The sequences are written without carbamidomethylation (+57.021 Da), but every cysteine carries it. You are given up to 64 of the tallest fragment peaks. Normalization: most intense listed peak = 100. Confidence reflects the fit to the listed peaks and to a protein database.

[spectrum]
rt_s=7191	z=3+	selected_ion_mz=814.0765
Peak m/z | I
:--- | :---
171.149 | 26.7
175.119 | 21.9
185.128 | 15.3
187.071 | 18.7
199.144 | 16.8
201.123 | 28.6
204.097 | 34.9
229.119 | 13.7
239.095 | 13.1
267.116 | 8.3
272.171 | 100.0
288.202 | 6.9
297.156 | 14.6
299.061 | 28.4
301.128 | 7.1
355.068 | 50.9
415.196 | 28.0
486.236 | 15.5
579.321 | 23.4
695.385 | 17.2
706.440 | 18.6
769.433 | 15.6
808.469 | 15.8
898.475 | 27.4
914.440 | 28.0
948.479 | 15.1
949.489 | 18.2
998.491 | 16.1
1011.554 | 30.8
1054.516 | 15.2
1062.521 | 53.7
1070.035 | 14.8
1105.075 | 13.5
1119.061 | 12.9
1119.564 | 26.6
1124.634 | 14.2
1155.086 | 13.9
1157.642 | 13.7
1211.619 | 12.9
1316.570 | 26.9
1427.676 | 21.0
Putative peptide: DLWASKNENEEILERPAQLAN, 0.99
PTMs: none
Chemical formula: C105H166N30O37
Cleavages seen: 11 of 20
Neutral mass: 2439.208 Da
Labelled peaks: 187.07 -> y2-NH3, 201.12 -> a2, 204.10 -> y2, 229.12 -> b2, 297.16 -> internal-PAQ, 415.20 -> b3, 486.24 -> b4, 769.43 -> y7, 898.48 -> y8, 914.44 -> b15++, 998.49 -> b17++, 1011.55 -> y9, 1062.52 -> b18++, 1119.06 -> b19++, 1119.56 -> b19++ 13C, 1124.63 -> y10, 1316.57 -> b11

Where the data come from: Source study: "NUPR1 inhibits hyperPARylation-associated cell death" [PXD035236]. Sample organism: Homo sapiens. Sample conditions: strain: MiaPaCa-2; material: cell lysate immunoprecipitate; genotype: Flag-NUPR1 overexpression; treatment: glucose starvation; time: 24 h; extract: anti-Flag immunoprecipitation. Cleavage enzyme: trypsin. Fragmentation was carried out by HCD, with Q Exactive Plus as the instrument.